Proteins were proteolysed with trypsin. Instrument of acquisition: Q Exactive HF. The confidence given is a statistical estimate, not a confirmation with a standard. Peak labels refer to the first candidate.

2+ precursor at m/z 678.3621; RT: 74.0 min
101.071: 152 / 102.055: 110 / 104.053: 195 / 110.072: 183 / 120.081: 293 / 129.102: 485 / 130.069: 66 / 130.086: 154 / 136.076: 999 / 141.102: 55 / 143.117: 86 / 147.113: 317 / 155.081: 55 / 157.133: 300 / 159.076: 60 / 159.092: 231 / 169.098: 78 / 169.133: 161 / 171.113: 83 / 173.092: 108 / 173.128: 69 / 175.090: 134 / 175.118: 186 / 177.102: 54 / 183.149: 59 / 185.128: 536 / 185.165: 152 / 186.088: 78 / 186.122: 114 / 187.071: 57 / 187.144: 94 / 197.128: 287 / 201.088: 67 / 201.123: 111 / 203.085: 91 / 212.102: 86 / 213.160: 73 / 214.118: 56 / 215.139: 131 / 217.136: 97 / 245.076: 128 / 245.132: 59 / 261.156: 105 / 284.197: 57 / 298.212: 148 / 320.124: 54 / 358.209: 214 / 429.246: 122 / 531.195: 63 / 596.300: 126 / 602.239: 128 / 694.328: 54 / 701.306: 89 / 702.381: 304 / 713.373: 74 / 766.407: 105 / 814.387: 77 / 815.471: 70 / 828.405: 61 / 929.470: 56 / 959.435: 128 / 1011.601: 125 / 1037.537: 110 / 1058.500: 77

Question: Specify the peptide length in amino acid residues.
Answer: Residue count: 12.

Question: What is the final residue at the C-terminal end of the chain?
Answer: Lysine (K)

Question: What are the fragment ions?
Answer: 147.113 is y_1 +K; 261.156 is y_2 +N; 358.209 is y_3 +P; 429.246 is y_4 +A; 713.373 is y_6 +HF; 828.405 is y_7 +D; 959.435 is y_8 +M; 1058.500 is y_9 +V; 185.128 is b_2 +IA; 298.212 is b_3 +L; 129.102 is y_1-H2O; 130.086 is y_1-NH3; 596.300 is b_11-H2O++; 157.133 is a_2; 284.197 is internal-ALV; 104.053 is immonium M; 110.072 is immonium H; 120.081 is immonium F

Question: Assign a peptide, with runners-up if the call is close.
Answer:
#1 IALVMDHFAPNK (very strong, 99%)

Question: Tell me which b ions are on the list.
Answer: b2 and b3.

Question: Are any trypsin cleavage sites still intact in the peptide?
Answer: Missed cleavages: none.

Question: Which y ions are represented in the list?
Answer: y1, y2, y3, y4, y6, y7, y8 and y9.